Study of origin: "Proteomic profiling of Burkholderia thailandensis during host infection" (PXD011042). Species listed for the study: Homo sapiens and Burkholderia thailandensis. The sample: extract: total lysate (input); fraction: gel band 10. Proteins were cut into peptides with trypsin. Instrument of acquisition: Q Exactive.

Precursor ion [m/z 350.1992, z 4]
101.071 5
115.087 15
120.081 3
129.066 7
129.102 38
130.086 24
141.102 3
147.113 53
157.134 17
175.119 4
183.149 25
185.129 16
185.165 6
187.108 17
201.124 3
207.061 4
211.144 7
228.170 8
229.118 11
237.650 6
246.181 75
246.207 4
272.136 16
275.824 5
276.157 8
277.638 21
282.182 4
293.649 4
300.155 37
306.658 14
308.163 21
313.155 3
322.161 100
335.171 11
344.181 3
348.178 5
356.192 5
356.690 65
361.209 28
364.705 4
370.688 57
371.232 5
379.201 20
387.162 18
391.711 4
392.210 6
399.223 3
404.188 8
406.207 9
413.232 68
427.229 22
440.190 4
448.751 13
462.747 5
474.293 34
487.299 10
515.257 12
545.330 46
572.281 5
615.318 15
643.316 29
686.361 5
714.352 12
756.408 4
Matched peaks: 147.11: y1+ +K; 246.18: y2+ +V; 361.21: y3+ +D; 474.29: y4+ +L; 237.65: y4++; 545.33: y5+ +A; 272.14: b2+ +RD; 387.16: b3+ +D; 515.26: b4+ +K; 572.28: b5+ +G; 643.32: b6+ +A; 322.16: b6++; 370.69: b7++ +P; 427.23: b8++ +I; 462.75: b9++ +A; 129.10: y1-H2O+; 130.09: y1-NH3+; 228.17: y2-H2O+; 344.18: y3-NH3+; 277.64: b5-H2O++; 313.16: b6-H2O++; 615.32: a6+; 101.07: GA-CO internal; 129.07: GA internal; 157.13: IA-CO internal; 183.15: PI-CO internal; 185.13: IA internal; 201.12: LD-CO internal; 211.14: PI internal; 229.12: LD internal; 282.18: API internal; 300.16: ALD internal; 399.22: ALDV internal
Call: RDDKGAPIALDVK
Confidence: 99%
Next best: -
Elemental formula: C60H104N18O20; Theoretical neutral mass: 1396.7674 Da; Error: +0.2 ppm; Bond coverage: 11 of 12; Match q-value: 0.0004; Source protein: Co-chaperonin GroES (groES, A0AAW9CYN9); Protein positions: 48-60; Protein's organism: Burkholderia thailandensis; Observed mass: 1396.768 Da; Residues the ladder does not order: R1-D2